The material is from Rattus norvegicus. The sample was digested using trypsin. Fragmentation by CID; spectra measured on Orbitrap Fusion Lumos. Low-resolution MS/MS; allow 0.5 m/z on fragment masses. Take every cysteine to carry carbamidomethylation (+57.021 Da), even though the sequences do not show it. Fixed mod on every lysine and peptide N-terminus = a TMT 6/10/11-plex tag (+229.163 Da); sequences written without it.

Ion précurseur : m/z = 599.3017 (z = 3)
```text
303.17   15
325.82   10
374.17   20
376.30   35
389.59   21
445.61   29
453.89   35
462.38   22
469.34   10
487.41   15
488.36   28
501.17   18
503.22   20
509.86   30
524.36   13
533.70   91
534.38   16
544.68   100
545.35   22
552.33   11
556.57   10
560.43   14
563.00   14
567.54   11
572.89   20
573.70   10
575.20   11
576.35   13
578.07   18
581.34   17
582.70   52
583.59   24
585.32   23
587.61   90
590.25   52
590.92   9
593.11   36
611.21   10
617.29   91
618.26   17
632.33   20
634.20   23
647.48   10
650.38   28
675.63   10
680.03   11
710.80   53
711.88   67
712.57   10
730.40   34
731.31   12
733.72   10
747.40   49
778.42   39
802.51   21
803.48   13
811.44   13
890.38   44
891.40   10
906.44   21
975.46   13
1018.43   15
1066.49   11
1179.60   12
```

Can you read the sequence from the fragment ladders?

The 3+ precursor at m/z 599.3017 corresponds to a neutral mass of 1794.883 Da.

The y-ion series, read from the C-terminus, with a start of 19.018 (water plus a proton):
y2 303.17: +284.15 = a gap, perhaps F + H, or H + M(+15.99), or Q + R
y3 374.17: +71.00 = A
y4 503.22: +129.05 = E
y5 617.29: +114.07 = N
y6 730.40: +113.11 = L/I
y7 890.38: +159.98 = C(+57.02)
y8 1018.43: +128.05 = Q
Mass difference, last y ion to MH+: 777.46 = a gap, left open

From the N-terminus, the b series, with one proton (1.007) as its origin:
b(n) 487.41: +486.40 = a gap, perhaps A + W, or C(+57.02) + P, or E + Q, or R + T, after taking off the terminal +229.16
b(n) 650.38: +162.97 = Y
b(n) 778.42: +128.04 = Q
b(n) 906.44: +128.02 = Q
b(n) 1066.49: +160.05 = C(+57.02)
b(n) 1179.60: +113.11 = L/I

Partial sequence: [gap 486.40]YQQCLNEA[gap 284.15]. Leu and Ile weigh the same, so both are written L.

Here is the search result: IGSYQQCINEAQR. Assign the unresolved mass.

Gap 486.40 -> (+229.16)-IGS (486.300)
Gap 284.15 -> QR (284.160)
Its calculated mass is 1794.889 Da, and the precursor gives 1794.883.

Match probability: 99%
Fragment ions: y2+ 303.17 | y3+ 374.17 | y7++ 445.61 | b6++ 453.89 | b3+ 487.41 | y4+ 503.22 | y8++ 509.86 | b7++ 533.70 | b8-H2O++ 581.34 | b8++ 590.25 | y5+ 617.29 | y5+ 13C 618.26 | b4-H2O+ 632.33 | b9++ 647.48 | b4+ 650.38 | b10++ 711.88 | y6+ 730.40 | y6+ 13C 731.31 | b11++ 747.40 | b5+ 778.42 | b12-H2O++ 802.51 | b12++ 811.44 | y7+ 890.38 | y7+ 13C 891.40 | b6+ 906.44 | y8+ 1018.43 | b7+ 1066.49 | b8+ 1179.60